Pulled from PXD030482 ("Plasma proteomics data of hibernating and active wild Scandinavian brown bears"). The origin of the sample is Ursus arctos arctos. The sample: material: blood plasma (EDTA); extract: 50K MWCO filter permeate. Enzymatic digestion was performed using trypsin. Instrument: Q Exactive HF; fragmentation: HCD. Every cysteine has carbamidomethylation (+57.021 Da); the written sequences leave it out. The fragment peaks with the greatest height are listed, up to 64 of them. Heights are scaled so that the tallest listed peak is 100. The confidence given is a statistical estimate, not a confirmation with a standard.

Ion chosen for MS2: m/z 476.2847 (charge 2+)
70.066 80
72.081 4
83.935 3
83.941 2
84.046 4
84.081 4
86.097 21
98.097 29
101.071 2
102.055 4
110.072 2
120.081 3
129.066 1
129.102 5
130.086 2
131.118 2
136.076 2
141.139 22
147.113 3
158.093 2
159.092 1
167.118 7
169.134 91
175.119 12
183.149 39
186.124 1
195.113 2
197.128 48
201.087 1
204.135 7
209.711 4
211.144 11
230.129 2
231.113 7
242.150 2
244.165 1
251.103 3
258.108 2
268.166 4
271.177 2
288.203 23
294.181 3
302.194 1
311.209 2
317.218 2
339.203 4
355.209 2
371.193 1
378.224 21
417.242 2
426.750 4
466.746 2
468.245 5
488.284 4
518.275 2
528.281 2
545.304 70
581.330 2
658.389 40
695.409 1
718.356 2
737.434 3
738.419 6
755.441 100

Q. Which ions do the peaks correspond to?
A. 755.44 y7, 169.13 a2, 70.07 P immonium, 197.13 b2, 658.39 y6, 378.22 y7^2, 175.12 y1, 167.12 int(PP-CO), 738.42 y7-NH3, 426.75 y8^2, 72.08 V immonium, 737.43 y7-H2O, 294.18 b3, 581.33 int(PPTSVV), 195.11 int(PP), 158.09 y1-NH3

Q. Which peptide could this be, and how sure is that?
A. VPPPTSVVR (probable)

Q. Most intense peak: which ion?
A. That's y7 at m/z 755.441, in other words the last 7 residues (PPTSVVR), charge 1+.